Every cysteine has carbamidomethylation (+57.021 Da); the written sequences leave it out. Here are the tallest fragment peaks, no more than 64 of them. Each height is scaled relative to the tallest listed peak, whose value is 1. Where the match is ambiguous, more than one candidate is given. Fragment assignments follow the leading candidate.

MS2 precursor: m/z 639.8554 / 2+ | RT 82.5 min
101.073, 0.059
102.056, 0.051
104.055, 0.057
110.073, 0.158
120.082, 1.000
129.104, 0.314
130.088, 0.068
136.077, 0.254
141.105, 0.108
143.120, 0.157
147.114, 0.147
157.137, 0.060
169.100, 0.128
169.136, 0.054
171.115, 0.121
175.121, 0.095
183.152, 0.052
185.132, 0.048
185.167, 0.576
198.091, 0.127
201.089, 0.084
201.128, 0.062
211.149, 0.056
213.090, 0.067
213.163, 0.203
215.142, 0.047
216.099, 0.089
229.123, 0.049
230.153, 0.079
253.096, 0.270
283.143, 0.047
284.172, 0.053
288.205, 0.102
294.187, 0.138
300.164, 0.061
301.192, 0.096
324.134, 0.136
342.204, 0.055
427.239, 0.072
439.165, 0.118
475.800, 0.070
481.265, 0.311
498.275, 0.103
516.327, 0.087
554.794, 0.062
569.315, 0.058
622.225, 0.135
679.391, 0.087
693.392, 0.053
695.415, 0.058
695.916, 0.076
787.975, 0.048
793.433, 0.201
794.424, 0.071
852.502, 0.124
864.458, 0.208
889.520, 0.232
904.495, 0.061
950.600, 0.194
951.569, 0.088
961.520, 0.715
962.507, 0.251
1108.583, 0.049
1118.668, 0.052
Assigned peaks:
175.121  y1 +R
288.205  y2 +L
516.327  y4 +VE
679.391  y5 +Y
793.433  y6 +N
864.458  y7 +A
961.520  y8 +P
481.265  y8++
1108.583  y9 +F
554.794  y9++
171.115  b2 +GL
143.120  a2
283.143  internal PAN
342.204  internal VEL
102.056  imm E
120.082  imm F
136.077  imm Y
Candidates:
#1 GLFPANYVELR - high
Chemical formula: C60H91N15O16
Matched intensity: 40%
Protein match: Src substrate cortactin (CTTN, Q14247)
Position in protein: 539-549
Neutral mass: 1277.696 Da
Order not fixed by the main ion series: G1-L2, V8-E9

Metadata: Sample: Homo sapiens. The sample: strain: HK-2; material: cells. Digestion was done with trypsin. Instrument: Q Exactive (fragmentation by HCD).